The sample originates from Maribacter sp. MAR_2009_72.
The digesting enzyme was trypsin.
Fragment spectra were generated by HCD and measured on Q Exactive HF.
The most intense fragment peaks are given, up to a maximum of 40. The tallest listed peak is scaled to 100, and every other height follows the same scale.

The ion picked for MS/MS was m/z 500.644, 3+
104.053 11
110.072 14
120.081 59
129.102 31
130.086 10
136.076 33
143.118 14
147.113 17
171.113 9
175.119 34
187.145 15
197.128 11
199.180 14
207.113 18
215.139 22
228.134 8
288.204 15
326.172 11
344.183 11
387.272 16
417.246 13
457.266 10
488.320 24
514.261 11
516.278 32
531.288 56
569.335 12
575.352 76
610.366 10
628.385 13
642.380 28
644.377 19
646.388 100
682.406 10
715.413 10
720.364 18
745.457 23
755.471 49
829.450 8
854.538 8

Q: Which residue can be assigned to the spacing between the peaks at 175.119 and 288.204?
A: That is a gap of 113.085, so it matches leucine or isoleucine (L/I) (residue mass 113.084).

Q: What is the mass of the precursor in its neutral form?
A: M = (m/z − 1.00728) × 3 = 1498.910 Da.

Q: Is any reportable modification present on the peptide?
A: No, none to report.

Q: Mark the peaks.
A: LG-CO internal = 143.118, LG internal = 171.113, y1 = 175.119, y2 = 288.204, y3 = 387.272, y4 = 488.320, y5 = 575.352, y6-H2O = 628.385, b6 = 642.380, y6 = 646.388, y7 = 745.457, b7 = 755.471, b8 = 854.538

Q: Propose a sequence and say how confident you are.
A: TKELLGLVASTVLR
ID confidence: 98%
Further peaks fit a co-eluting peptide: ITEILTNALNIER (3+), giving b2 = 215.139, b3 = 344.183, y3 = 417.246, b4 = 457.266, y4 = 531.288, y5 = 644.377, y6 = 715.413, y7 = 829.450